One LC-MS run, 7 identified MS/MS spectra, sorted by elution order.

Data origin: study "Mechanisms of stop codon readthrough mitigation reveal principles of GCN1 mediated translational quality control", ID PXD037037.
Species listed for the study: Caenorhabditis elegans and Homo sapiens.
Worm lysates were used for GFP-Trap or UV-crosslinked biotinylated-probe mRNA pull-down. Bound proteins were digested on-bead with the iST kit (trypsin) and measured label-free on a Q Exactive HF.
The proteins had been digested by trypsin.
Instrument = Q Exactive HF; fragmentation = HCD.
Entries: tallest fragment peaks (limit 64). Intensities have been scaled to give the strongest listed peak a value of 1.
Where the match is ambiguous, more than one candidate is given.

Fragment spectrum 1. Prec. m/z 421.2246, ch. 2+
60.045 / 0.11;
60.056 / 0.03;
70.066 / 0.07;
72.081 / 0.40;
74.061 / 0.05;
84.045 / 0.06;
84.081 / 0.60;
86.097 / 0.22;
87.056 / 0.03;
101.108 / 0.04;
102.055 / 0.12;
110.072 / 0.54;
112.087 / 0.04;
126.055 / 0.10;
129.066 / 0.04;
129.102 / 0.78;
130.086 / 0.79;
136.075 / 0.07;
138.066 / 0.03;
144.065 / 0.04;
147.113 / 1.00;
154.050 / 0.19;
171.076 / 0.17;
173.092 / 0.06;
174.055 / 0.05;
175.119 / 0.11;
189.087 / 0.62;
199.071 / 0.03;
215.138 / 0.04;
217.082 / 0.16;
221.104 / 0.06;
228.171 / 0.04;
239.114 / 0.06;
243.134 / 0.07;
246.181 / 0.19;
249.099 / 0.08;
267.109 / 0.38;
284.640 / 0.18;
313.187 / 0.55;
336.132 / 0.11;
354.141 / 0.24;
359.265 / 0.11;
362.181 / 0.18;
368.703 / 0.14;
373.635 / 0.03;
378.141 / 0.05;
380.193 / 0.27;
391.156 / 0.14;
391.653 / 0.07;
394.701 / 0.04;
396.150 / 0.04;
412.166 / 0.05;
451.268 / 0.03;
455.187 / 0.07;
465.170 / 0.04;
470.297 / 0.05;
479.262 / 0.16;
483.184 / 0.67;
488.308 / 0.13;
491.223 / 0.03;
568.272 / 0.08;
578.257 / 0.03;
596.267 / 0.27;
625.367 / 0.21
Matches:
- SEHEIVK (near certain, 99%)
Ion assignments:
- a1, 60.045
- V immonium, 72.081
- E-H2O immonium, 84.045
- K-NH3 immonium, 84.081
- L/I immonium, 86.097
- K immonium, 101.108
- E immonium, 102.055
- H immonium, 110.072
- y1-H2O, 129.102
- y1-NH3, 130.086
- y1, 147.113
- a2, 189.087
- b2-H2O, 199.071
- int(EI-CO), 215.138
- b2, 217.082
- y2-H2O, 228.171
- int(EH-CO), 239.114
- int(EI), 243.134
- y2, 246.181
- int(EH-H2O), 249.099
- int(EH), 267.109
- y5++, 313.187
- b3-H2O, 336.132
- b3, 354.141
- y3, 359.265
- int(HEI-H2O), 362.181
- y6-H2O++, 368.703
- int(EHE-H2O), 378.141
- int(HEI), 380.193
- int(EHE), 396.150
- a4, 455.187
- b4-H2O, 465.170
- y4-H2O, 470.297
- int(HEIV), 479.262
- b4, 483.184
- y4, 488.308
- a5, 568.272
- b5-H2O, 578.257
- b5, 596.267
- y5, 625.367

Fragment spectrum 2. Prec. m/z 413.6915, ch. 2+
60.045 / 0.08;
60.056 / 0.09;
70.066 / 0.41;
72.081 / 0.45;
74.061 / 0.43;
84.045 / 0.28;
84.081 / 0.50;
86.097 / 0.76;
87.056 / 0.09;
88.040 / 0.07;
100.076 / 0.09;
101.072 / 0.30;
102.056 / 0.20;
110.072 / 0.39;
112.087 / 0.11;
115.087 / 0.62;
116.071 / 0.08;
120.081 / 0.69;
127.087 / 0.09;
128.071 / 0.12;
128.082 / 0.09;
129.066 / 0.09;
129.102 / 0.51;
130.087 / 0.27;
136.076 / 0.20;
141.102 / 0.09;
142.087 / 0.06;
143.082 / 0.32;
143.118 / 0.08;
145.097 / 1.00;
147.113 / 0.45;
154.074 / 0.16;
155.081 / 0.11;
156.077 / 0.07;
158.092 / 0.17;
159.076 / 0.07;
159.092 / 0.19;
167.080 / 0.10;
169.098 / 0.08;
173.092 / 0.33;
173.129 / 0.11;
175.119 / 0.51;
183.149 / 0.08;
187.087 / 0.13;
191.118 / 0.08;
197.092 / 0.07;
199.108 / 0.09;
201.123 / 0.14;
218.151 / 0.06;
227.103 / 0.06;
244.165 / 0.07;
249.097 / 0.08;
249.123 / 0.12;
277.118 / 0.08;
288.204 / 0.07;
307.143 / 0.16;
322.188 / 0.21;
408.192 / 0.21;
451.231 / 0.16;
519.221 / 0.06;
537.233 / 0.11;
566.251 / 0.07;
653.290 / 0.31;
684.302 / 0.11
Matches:
- AAFETC(+57.02)K (near certain, 99%)
Ion assignments:
- T immonium, 74.061
- E-H2O immonium, 84.045
- K-NH3 immonium, 84.081
- E immonium, 102.056
- a2, 115.087
- F immonium, 120.081
- y1-H2O, 129.102
- y1-NH3, 130.087
- b2, 143.082
- y1, 147.113
- y2, 307.143
- y3, 408.192
- y4-H2O, 519.221
- y4, 537.233
- y5, 684.302

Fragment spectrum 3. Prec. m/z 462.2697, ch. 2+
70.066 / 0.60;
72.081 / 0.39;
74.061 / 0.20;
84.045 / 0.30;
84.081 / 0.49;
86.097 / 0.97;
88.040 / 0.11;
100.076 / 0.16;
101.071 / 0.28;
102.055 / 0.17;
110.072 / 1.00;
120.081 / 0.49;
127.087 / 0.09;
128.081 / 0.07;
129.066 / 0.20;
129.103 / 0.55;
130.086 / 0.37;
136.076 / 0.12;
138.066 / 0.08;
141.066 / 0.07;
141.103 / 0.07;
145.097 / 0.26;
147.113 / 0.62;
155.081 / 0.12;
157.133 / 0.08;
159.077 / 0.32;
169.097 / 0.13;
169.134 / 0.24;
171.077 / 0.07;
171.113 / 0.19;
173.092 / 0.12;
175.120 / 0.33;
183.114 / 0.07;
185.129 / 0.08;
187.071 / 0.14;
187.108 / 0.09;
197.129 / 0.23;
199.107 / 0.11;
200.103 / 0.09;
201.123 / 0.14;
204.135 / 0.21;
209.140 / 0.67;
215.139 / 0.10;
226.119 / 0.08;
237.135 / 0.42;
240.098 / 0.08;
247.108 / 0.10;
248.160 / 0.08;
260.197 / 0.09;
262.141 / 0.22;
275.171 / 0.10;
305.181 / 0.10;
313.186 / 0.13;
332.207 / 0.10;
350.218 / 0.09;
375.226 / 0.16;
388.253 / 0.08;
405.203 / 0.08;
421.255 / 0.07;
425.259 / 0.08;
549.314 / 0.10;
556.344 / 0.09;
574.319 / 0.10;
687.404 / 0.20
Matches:
- HVIAQLDK (near certain, 99%)
Ion assignments:
- V immonium, 72.081
- Q-NH3 immonium, 84.045
- K-NH3 immonium, 84.081
- L/I immonium, 86.097
- D immonium, 88.040
- Q immonium, 101.071
- H immonium, 110.072
- y1-H2O, 129.103
- y1-NH3, 130.086
- y1, 147.113
- a2, 209.140
- b2, 237.135
- y2, 262.141
- int(IAQ), 313.186
- b3-H2O, 332.207
- b3, 350.218
- y3, 375.226
- b4, 421.255
- b5, 549.314
- y5, 574.319
- y6, 687.404

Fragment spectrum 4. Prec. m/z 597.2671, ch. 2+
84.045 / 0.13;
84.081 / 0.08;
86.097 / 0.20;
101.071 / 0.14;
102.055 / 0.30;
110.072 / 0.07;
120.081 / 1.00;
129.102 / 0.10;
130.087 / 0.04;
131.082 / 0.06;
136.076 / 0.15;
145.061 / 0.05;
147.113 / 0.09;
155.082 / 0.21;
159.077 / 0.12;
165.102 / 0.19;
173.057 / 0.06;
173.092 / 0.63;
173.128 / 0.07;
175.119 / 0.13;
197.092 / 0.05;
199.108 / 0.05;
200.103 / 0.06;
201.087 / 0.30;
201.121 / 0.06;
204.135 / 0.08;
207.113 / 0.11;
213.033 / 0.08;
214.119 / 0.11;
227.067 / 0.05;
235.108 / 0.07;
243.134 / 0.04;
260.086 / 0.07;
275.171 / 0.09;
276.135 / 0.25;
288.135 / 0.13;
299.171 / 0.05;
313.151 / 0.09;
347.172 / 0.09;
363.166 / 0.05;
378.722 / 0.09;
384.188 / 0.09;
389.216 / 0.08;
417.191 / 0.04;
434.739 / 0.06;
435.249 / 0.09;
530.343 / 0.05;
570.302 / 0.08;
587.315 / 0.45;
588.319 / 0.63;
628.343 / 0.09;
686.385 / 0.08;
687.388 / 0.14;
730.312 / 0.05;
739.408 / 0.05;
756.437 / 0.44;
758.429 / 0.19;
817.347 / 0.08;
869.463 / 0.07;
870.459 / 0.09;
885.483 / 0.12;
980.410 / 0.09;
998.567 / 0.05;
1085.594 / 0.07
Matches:
- VNYSNYYDR (very likely, 90%)
Ion assignments:
- Y immonium, 136.076
- y1, 175.119
- b2-NH3, 197.092
- b2, 214.119
- y5, 730.312
- y6, 817.347
- y7, 980.410

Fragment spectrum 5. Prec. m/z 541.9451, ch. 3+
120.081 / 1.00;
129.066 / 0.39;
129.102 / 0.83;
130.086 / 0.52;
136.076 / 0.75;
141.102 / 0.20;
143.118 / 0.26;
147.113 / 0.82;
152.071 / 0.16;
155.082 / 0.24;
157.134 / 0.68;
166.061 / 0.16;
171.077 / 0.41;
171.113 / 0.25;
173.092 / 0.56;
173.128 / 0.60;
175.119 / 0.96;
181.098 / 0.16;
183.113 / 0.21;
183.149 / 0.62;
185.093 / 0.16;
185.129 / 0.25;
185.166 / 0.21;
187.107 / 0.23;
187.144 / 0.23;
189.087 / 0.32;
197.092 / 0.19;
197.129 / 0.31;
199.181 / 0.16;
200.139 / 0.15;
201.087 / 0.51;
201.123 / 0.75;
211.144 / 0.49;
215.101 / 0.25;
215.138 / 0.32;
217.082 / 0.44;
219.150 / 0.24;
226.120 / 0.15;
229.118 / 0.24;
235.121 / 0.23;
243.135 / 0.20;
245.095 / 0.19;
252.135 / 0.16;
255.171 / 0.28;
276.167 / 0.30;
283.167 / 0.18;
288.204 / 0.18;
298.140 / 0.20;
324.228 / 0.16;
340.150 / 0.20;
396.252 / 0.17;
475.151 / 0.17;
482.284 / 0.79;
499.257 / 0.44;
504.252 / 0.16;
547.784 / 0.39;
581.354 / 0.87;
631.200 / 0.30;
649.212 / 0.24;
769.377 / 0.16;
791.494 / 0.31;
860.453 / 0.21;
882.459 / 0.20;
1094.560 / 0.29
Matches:
- ALPM(+15.99)DDSSPIVGHIR (very likely, 90%)
Ion assignments:
- a2, 157.134
- y1, 175.119
- b2, 185.129
- y2, 288.204
- y7++, 396.252
- y4, 482.284
- y5, 581.354
- y7, 791.494

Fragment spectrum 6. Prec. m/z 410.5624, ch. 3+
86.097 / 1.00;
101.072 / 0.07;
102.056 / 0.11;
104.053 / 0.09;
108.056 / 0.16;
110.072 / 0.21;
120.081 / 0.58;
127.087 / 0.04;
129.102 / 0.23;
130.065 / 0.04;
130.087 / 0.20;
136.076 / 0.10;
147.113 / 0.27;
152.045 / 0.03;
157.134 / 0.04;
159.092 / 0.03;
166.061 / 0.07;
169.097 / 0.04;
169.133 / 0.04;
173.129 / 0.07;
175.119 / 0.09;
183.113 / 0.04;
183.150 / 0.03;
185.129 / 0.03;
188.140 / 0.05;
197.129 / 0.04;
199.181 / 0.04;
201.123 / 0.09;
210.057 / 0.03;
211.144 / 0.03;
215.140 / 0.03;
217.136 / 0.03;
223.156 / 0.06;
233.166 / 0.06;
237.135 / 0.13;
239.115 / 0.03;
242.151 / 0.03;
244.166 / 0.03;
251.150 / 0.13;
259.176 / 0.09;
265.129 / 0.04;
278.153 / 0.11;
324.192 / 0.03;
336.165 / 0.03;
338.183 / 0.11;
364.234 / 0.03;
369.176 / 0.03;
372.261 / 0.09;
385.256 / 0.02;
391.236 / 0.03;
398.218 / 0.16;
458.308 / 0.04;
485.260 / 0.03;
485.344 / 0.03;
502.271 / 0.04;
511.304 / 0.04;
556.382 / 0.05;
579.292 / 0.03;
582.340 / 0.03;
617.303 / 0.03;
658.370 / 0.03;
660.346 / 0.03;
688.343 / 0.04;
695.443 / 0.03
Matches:
- FIHLAEQIMK (near certain, 99%)
Ion assignments:
- L/I immonium, 86.097
- Q immonium, 101.072
- E immonium, 102.056
- M immonium, 104.053
- H immonium, 110.072
- F immonium, 120.081
- y1-H2O, 129.102
- y1-NH3, 130.087
- y1, 147.113
- int(LA-CO), 157.134
- int(LA), 185.129
- int(IH-CO), 223.156
- a2, 233.166
- int(QI), 242.151
- int(IH), 251.150
- y2, 278.153
- int(IHL), 364.234
- y3, 391.236
- b3, 398.218
- y8++, 485.260
- y4-NH3, 502.271
- b4, 511.304
- b5, 582.340

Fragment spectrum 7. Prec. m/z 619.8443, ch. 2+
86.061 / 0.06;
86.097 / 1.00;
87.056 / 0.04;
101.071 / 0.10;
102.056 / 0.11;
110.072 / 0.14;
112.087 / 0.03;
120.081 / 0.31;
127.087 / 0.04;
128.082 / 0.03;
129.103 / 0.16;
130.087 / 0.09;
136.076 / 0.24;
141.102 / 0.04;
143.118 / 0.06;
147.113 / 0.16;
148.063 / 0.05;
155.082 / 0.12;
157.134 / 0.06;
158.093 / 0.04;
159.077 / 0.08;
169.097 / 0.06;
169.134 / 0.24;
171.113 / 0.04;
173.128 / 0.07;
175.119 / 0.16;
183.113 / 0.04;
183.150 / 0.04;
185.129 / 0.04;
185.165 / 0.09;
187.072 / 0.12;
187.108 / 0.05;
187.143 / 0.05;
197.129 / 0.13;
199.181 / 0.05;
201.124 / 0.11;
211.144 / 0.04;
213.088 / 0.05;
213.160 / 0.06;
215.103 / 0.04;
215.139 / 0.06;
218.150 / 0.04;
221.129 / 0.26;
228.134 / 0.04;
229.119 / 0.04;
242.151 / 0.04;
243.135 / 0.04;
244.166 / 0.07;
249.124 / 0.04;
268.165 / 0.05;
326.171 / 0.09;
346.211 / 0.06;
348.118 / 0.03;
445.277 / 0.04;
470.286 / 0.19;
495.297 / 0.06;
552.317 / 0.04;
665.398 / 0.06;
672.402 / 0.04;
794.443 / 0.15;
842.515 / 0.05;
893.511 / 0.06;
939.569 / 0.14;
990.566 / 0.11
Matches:
- TFPVEILYTR (near certain, 99%)
Ion assignments:
- L/I immonium, 86.097
- E immonium, 102.056
- R-NH3 immonium, 112.087
- F immonium, 120.081
- Y immonium, 136.076
- y1-NH3, 158.093
- y1, 175.119
- a2, 221.129
- b2, 249.124
- int(PVE), 326.171
- y4, 552.317
- y5, 665.398
- y6, 794.443
- y7, 893.511
- y8, 990.566